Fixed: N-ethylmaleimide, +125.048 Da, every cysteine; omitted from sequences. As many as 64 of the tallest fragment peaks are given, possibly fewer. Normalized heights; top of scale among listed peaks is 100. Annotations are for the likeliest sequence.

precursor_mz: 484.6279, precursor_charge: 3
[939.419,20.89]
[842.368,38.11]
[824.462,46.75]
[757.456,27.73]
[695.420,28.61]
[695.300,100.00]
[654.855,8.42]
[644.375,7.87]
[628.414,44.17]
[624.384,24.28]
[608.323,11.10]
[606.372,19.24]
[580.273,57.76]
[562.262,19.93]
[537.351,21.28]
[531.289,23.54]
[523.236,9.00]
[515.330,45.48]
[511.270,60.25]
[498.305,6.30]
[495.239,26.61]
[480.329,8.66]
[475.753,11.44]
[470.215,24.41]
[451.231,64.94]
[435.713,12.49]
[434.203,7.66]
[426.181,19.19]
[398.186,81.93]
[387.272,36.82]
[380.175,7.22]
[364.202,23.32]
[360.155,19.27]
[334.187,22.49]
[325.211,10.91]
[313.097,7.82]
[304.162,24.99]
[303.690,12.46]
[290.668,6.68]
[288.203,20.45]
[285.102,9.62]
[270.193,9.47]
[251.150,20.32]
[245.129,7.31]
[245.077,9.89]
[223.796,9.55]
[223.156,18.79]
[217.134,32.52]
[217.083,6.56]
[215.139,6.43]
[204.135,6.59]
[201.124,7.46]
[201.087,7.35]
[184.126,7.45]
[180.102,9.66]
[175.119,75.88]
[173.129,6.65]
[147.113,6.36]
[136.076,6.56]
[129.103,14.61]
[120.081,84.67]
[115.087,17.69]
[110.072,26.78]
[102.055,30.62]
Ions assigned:
175.119 y1 +R
288.203 y2 +I
387.272 y3 +V
515.330 y4 +Q
628.414 y5 +L
757.456 y6 +E
270.193 b2 +RL
184.126 b3++ +P
480.329 b4 +L
537.351 b5 +G
624.384 b6 +S
695.420 b7 +A
824.462 b8 +E
498.305 y4-NH3
606.372 b6-H2O
303.690 b6-H2O++
102.055 immonium E
Top candidate: RLPLGSAELQVIR - very high, 99%
Calculated mass: 1450.8620 Da | Mass error: -0.1 ppm | Matched intensity: 31% | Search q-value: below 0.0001 | Source protein: Zinc finger SWIM domain-containing protein 8 homolog (Dora, Q9VWN9) | Taxon: Drosophila melanogaster | Measured neutral mass: 1450.862 Da
Probable second peptide in the scan: LM[Oxidation]HIPFDEFER (3+, m/z 483.90): y2 304.162, b3 398.186, y3 451.231, b4 511.270, y4 580.273, b5 608.323, y5 695.300, y6 842.368, y7 939.419

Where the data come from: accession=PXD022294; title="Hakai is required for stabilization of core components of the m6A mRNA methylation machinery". The sample material stems from Drosophila melanogaster. Sample details: strain: S2R+; material: cells; genotype: control knockdown (lacZ dsRNA). Peptides were produced with trypsin as the protease. Instrument used: Q Exactive Plus. Fragmentation used: HCD.